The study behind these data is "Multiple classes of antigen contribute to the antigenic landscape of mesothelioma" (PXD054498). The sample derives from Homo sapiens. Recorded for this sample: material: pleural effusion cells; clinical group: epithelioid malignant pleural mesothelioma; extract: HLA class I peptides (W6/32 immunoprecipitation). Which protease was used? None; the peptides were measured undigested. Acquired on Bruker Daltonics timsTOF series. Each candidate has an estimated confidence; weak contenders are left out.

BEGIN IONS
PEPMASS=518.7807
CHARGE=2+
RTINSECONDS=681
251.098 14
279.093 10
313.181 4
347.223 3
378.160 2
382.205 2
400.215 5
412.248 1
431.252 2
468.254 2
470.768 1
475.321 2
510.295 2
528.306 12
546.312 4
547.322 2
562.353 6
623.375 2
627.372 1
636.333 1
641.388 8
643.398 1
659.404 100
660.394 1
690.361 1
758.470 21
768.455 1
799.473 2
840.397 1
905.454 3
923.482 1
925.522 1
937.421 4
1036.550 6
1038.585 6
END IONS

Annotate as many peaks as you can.
659.404 = y6; 758.470 = y7; 251.098 = a2; 528.306 = int PSKSK; 279.093 = b2; 641.388 = y6-H2O; 562.353 = y5; 1036.550 = precursor; 400.215 = int PSKS; 313.181 = int PSK; 905.454 = b8; 347.223 = y3; 378.160 = b3; 475.321 = y4; 431.252 = int SKSK; 690.361 = b6; 412.248 = int VPSK

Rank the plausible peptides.
1. DYVPSKSKI: secure

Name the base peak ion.
At m/z 659.404: y6, corresponding to the last 6 residues (PSKSKI), charge 1+.